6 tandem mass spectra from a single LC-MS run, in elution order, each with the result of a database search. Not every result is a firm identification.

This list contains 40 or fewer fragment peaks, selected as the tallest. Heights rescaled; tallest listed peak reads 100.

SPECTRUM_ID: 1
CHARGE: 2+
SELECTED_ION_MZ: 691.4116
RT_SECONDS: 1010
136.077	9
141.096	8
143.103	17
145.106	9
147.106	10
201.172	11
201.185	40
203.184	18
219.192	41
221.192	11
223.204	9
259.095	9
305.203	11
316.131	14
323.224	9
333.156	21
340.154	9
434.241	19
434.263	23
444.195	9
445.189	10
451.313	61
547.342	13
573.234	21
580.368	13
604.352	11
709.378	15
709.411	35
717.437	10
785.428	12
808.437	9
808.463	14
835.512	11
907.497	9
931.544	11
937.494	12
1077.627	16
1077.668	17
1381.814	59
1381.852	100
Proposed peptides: {"(itraq8)-ELGLVDK(itraq8)": "55%"}
Assignments: b1 (434.263), y1 (451.313), b2 (547.342), b3 (604.352), b4 (717.437), y5 (835.512), b6 (931.544)

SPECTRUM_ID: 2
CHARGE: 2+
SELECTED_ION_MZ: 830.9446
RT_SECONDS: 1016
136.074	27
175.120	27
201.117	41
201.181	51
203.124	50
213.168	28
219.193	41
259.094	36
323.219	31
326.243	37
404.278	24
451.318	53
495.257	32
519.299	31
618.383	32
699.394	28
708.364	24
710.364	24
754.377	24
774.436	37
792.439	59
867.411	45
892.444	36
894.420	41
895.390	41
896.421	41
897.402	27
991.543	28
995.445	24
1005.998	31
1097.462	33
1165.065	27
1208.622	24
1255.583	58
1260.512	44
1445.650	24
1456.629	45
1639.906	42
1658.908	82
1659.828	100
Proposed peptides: unknown

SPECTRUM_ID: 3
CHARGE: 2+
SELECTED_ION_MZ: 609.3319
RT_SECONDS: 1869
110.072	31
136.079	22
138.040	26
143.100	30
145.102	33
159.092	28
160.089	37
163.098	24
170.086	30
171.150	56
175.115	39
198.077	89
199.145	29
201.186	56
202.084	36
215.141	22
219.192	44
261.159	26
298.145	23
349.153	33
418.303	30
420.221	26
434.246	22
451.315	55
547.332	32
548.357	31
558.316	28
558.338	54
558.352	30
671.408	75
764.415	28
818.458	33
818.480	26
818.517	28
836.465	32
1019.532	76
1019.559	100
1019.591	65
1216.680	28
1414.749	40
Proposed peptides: {"(ac)-GVVPGAEDK(itraq8)": "25%"}
Assignments: b5-H2O (434.246), y1 (451.315), y7 (1019.559)

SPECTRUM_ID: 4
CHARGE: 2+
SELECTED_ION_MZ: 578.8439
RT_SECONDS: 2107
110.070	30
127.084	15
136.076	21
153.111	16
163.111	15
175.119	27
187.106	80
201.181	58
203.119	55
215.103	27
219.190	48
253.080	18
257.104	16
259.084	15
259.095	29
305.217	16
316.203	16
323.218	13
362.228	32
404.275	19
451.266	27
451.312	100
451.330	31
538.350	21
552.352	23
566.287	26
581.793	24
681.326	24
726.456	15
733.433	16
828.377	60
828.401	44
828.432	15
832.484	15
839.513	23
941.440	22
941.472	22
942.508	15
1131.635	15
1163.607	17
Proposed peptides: unidentified

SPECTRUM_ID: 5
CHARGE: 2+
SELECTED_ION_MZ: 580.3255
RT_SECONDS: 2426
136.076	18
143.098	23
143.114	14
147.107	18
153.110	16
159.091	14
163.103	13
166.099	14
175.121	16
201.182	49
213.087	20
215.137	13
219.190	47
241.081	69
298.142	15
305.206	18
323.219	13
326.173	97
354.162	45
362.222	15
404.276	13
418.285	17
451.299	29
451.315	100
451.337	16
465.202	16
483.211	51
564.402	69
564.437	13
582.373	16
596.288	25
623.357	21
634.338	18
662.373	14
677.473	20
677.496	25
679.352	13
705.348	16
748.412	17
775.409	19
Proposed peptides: unidentified

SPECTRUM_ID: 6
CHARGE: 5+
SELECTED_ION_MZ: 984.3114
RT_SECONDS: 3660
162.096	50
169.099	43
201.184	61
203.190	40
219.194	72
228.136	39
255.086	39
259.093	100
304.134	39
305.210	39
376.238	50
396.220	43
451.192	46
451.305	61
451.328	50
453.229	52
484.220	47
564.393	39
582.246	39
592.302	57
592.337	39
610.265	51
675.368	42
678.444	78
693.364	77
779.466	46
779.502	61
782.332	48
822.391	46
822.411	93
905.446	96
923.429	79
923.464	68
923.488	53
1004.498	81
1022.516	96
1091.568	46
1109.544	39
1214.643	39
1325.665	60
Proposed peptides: none found

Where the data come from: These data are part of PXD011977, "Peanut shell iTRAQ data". Origin (species): Arachis hypogaea. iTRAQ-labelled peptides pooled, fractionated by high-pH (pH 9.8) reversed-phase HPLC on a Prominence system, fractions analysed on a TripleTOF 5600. Experimental condition: run type: fraction series; material: shell; extract: high-pH reversed-phase peptide fraction; itraq channels: mixed treatment conditions. The proteins were cleaved with trypsin. Source instrument: TripleTOF 5600.